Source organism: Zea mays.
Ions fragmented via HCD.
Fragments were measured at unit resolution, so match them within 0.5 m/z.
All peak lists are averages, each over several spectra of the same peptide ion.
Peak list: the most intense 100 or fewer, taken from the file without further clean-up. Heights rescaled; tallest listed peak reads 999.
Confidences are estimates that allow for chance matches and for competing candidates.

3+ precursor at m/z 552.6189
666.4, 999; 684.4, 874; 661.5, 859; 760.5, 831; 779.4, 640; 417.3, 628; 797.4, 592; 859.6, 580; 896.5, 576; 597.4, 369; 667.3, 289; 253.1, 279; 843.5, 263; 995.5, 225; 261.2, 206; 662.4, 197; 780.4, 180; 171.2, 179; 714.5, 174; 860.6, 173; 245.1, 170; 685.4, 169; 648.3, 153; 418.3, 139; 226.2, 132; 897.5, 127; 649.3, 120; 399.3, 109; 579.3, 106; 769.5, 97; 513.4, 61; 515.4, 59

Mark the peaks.
y2 at 261.2, y4 at 417.3, y6 at 661.5, y7 at 760.5, y8 at 859.6, b2 at 253.1, b5 at 597.4, b6 at 684.4, b7 at 797.4, b8 at 896.5, b9 at 995.5, y5-NH3 at 513.4, b5-H2O at 579.3, b6-H2O at 666.4, b7-H2O at 779.4, b7++ or y4-H2O at 399.3, y4 isotope at 418.3, y6 isotope at 662.4, b6 isotope at 685.4, b7-H2O isotope at 780.4, y8 isotope at 860.6, b8 isotope at 897.5

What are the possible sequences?
1. DHTDQSIVVMLVGNK	99%

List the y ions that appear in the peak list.
y2, y4, y6, y7 and y8.